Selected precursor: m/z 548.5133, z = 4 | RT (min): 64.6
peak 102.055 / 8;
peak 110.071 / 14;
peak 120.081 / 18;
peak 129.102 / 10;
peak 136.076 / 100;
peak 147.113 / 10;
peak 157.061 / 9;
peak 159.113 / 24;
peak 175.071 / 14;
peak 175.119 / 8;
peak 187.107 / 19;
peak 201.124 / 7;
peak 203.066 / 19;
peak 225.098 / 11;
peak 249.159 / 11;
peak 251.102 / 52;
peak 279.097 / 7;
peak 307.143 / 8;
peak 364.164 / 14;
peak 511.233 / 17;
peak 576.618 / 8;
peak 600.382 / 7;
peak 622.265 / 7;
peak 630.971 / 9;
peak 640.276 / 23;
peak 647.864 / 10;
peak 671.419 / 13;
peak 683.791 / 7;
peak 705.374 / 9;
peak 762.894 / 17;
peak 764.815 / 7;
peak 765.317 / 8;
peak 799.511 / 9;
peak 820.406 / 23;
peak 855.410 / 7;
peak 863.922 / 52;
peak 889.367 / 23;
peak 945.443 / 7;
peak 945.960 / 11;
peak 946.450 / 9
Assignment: VSDYSDDDTQEHKAQALLR (99%)
Mods: none | Chemical formula: C91H143N27O36 | Calculated monoisotopic mass: 2190.0189 Da | Mass error: +2.4 ppm | Share of listed intensity explained: 65% | Protein match: V-set and transmembrane domain-containing protein 2B (Vstm2b, Q9JME9) | Position in protein: 129-147 | Species: Mus musculus | Measured neutral mass: 2190.024 Da | Residues whose order the peaks leave open: V1-S2, T9-H12, Q15-L18
Marked peaks: {"136.076": "Imm-Y", "863.922": "y15^2", "251.102": "int(YS)", "159.113": "a2", "820.406": "y14^2", "187.107": "b2", "203.066": "int(SD)", "762.894": "y13^2", "175.071": "int(SD-28)", "110.071": "Imm-H", "671.419": "y6", "647.864": "y11^2", "705.374": "y12^2", "799.511": "y7", "102.055": "Imm-E", "175.119": "y1", "855.410": "y15-17^2", "279.097": "int(DY)", "600.382": "y5", "945.443": "y16^2"}
Probable second peptide in the scan: IYSHSGEDIEFGC[+57.0215]K (3+, m/z 547.91): y1 147.113, y2 307.143, y3 364.164, y4 511.233, y5 640.276, b8 889.367

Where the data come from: Sample source (organism): Mus musculus. Sample conditions: material: cerebrospinal fluid; time: adult. Cleaved with trypsin. MS instrument: Q Exactive | fragmentation: HCD.